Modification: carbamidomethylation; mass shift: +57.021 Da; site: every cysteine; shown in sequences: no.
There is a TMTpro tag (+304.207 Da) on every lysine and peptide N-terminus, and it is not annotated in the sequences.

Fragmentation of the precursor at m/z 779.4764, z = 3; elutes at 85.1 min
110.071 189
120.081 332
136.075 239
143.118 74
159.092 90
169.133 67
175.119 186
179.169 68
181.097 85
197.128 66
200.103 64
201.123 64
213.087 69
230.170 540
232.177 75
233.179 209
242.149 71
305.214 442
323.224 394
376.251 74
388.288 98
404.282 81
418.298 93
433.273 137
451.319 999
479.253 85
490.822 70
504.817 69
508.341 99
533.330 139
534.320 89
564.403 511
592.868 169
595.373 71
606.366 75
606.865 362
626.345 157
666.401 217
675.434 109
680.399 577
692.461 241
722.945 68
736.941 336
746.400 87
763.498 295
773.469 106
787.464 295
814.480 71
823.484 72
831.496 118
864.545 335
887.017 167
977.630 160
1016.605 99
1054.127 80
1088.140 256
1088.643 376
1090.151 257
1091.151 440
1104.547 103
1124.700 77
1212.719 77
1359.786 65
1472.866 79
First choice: QKE[+14.0157]GFFLTAQLK - good
Modified residues: methylation on E3 | Molecular formula: C91[13C]21H181N19[15N]6O27 | Error: -0.5 ppm | Share of listed intensity explained: 51% | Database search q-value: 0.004 | From protein: Thrombospondin-2 (THBS2, P35442) | Location: 80-91 | Organism: Homo sapiens | Residues whose order the peaks leave open: K2-E3
Assignments:
120.081 immonium F
200.103 int AQ
242.149 int QL
305.214 tag ion
433.273 b1
451.319 y1
504.817 b3^2
533.330 b4^2
564.403 y2
606.865 b5^2
675.434 y3-NH3
680.399 b6^2
692.461 y3
736.941 b7^2
763.498 y4
773.469 precursor-H2O^3
787.464 b8^2
864.545 y5
887.017 b10^2
977.630 y6
1124.700 y7
1212.719 b5
1359.786 b6
1472.866 b7

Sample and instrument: Derived from Homo sapiens. Digestion was done with trypsin. Instrument: Orbitrap Exploris 480; fragmentation: HCD.